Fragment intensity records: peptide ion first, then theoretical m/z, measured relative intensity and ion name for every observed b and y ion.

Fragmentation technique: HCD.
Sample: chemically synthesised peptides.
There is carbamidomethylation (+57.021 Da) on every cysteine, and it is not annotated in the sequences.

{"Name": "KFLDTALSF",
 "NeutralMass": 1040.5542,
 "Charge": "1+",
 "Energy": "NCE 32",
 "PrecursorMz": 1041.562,
 "mz_array": [253.118, 276.171, 389.255, 504.282, 605.329, 676.366, 789.451, 876.483],
 "intensity_array": [0.100, 0.160, 0.520, 0.740, 0.320, 0.870, 1.000, 0.390],
 "ann": ["y2", "b2", "b3", "b4", "b5", "b6", "b7", "b8"]}

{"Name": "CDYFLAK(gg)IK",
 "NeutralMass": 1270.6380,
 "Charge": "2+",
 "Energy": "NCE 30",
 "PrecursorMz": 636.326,
 "mz_array": [147.113, 260.197, 276.065, 439.128, 502.335, 573.372, 586.197, 686.456, 699.281, 833.524, 996.588, 1012.456, 1111.615],
 "intensity_array": [0.240, 0.190, 1.000, 0.790, 0.290, 0.670, 0.100, 0.810, 0.060, 0.770, 0.560, 0.070, 0.130],
 "ann": ["y1", "y2", "b2", "b3", "y3", "y4", "b4", "y5", "b5", "y6", "y7", "b7", "y8"]}

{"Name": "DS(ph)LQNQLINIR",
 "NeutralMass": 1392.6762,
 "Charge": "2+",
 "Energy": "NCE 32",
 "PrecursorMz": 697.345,
 "mz_array": [175.119, 283.033, 288.203, 402.246, 499.791, 515.330, 628.414, 756.473, 766.277, 870.516, 998.574, 1111.658],
 "intensity_array": [0.160, 0.030, 0.140, 0.630, 0.020, 0.530, 0.530, 0.360, 0.010, 1.000, 0.470, 0.010],
 "ann": ["y1", "b2", "y2", "y3", "y8^2+", "y4", "y5", "y6", "b6", "y7", "y8", "y9"]}

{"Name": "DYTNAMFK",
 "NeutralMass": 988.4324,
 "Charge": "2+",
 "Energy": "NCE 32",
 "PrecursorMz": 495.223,
 "mz_array": [147.113, 279.098, 294.181, 380.145, 425.222, 496.259, 565.225, 610.302, 711.349, 874.413],
 "intensity_array": [0.170, 0.170, 0.400, 0.030, 0.170, 0.190, 0.060, 0.290, 1.000, 0.010],
 "ann": ["y1", "b2", "y2", "b3", "y3", "y4", "b5", "y5", "y6", "y7"]}

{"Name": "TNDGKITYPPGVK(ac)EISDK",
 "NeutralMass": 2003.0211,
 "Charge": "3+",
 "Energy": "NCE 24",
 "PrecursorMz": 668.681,
 "mz_array": [147.113, 216.098, 349.172, 430.740, 447.222, 462.256, 495.748, 507.777, 556.303, 572.785, 591.298, 622.320, 629.325, 637.835, 730.373, 761.404, 837.459, 893.436, 894.973, 917.494, 951.994, 1014.547, 1111.599],
 "intensity_array": [0.010, 0.040, 0.020, 0.010, 0.020, 0.010, 0.060, 0.070, 1.000, 0.010, 0.030, 0.010, 0.020, 0.030, 0.030, 0.060, 0.030, 0.300, 0.090, 0.080, 0.020, 0.320, 0.080],
 "ann": ["y1", "b2", "y3", "y7^2+", "b8^2+", "y4", "b9^2+", "y9^2+", "y10^2+", "b11^2+", "y5", "b12^2+", "b6", "y11^2+", "b7", "y6", "y15^2+", "b8", "y16^2+", "y8", "y17^2+", "y9", "y10"]}

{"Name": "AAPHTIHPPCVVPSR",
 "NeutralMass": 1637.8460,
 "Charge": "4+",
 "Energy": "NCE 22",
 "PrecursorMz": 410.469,
 "mz_array": [143.081, 175.119, 180.106, 262.151, 359.204, 361.512, 456.242, 458.272, 467.247, 499.598, 541.764, 591.298, 631.837, 640.832, 728.384],
 "intensity_array": [0.030, 0.060, 0.060, 0.020, 1.000, 0.080, 0.030, 0.040, 0.040, 0.160, 0.540, 0.740, 0.030, 0.030, 0.040],
 "ann": ["b2", "y1", "y3^2+", "y2", "y3", "b10^3+", "y8^2+", "y4", "y12^3+", "y13^3+", "b10^2+", "b11^2+", "y11^2+", "b12^2+", "b7"]}